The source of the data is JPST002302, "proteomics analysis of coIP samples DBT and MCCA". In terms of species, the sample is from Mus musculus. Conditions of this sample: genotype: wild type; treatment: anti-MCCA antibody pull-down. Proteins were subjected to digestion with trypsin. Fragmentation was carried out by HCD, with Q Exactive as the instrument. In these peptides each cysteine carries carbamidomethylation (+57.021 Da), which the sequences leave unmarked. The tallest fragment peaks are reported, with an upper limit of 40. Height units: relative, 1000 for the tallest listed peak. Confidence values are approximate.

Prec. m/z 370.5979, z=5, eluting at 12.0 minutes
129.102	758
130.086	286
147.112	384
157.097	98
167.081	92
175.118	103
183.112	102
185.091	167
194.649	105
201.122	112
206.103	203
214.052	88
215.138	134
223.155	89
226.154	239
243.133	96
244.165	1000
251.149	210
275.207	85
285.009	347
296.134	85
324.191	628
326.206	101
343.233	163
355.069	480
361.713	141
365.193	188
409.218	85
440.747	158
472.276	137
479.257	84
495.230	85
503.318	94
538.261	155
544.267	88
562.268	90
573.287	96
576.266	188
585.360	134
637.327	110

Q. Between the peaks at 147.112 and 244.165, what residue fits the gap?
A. The spacing comes out at 97.053. That corresponds to proline (P), residue mass 97.053.

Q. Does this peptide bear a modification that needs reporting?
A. Reportable modification: yes; oxidation on M3.

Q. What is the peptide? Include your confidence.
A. LTM(ox)KNDHISAHLEVPK [firm, 99%]

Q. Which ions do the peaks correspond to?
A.
- 147.112: y1
- 244.165: y2
- 343.233: y3
- 472.276: y4
- 585.360: y5
- 361.713: y6^2
- 440.747: y8^2
- 215.138: b2
- 129.102: y1-H2O
- 130.086: y1-NH3
- 226.154: y2-H2O
- 326.206: y3-NH3
- 296.134: internal SAH
- 409.218: internal HISA
- 479.257: internal HLEV
- 495.230: internal KNDH